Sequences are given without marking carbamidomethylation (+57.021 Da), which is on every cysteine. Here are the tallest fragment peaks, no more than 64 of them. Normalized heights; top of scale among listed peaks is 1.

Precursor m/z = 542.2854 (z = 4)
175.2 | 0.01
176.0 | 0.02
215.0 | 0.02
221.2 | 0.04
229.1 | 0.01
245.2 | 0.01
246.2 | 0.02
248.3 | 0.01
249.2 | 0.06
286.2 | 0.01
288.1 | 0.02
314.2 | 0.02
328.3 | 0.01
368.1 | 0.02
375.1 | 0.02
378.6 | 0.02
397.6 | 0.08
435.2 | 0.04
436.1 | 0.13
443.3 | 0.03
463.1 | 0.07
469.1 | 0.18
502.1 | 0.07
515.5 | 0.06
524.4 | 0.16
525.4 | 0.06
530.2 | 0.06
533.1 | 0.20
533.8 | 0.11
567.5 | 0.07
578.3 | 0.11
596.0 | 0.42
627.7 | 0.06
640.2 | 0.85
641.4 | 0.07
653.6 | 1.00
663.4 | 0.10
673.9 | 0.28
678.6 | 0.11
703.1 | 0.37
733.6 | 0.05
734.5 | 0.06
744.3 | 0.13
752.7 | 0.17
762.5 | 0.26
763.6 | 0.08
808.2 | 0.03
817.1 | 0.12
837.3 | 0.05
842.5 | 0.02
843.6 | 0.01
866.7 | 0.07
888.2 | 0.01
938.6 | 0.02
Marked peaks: 567.5 = y10++ | 596.0 = y11++ +G | 397.6 = y11+++ | 653.6 = y12++ +D | 436.1 = y12+++ | 703.1 = y13++ +V | 469.1 = y13+++ | 752.7 = y14++ +V | 502.1 = y14+++ | 817.1 = y15++ +E | 578.3 = y16+++ +V | 640.2 = y18+++ +GE | 249.2 = b2 +FT | 435.2 = b4 +GE | 663.4 = b6 +VE | 288.1 = b3-H2O | 744.3 = b7-H2O
Sequences that fit: {"FTGEVEVVDGGFRVNGKEVK": "99%"}
Mods: none; Formula: C96H152N26O31; Calculated mass: 2165.1117 Da; Bonds covered: 8 of 19

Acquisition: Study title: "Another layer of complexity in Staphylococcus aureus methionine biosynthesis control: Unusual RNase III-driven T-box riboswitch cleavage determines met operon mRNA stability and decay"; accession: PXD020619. The sample was obtained from Staphylococcus aureus subsp. aureus str. Newman. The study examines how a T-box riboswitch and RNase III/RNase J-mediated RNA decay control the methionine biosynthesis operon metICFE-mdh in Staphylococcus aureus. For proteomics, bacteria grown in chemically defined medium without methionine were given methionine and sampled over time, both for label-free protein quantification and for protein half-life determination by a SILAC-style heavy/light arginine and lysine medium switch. Experimental condition: strain: Newman; material: cells; medium: chemically defined medium without methionine; treatment: methionine addition after methionine deprivation; dose: 10 mM methionine. Proteins were digested with trypsin. The fragment scans are low resolution (about ±0.5 m/z).